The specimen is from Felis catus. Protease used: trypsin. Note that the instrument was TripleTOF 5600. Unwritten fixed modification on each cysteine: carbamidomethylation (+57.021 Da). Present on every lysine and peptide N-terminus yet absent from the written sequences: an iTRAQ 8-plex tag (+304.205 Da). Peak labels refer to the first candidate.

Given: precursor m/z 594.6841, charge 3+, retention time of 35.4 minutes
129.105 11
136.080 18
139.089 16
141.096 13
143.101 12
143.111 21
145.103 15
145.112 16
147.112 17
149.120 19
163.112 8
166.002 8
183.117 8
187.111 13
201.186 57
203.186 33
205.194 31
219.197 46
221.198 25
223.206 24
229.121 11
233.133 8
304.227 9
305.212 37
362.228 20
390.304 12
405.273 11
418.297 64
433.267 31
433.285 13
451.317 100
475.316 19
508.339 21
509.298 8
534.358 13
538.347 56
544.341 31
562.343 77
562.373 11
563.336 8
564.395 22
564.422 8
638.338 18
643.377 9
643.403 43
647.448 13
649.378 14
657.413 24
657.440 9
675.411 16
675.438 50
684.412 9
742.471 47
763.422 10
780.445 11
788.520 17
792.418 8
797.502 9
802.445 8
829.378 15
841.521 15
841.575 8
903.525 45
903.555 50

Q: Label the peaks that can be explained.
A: 451.32 (y1); 538.35 (y2); 780.45 (y4); 418.30 (b1); 475.32 (b2); 562.34 (b3); 675.44 (b4); 788.52 (b5); 903.56 (b6); 649.38 (y3-NH3); 763.42 (y4-NH3); 544.34 (b3-H2O); 657.41 (b4-H2O); 390.30 (a1); 534.36 (a3); 305.21 (tag ion)

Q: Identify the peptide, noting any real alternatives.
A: {"IGSLIDVNQSK": "almost certain"}

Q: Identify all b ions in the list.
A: b1, b2, b3, b4, b5 and b6.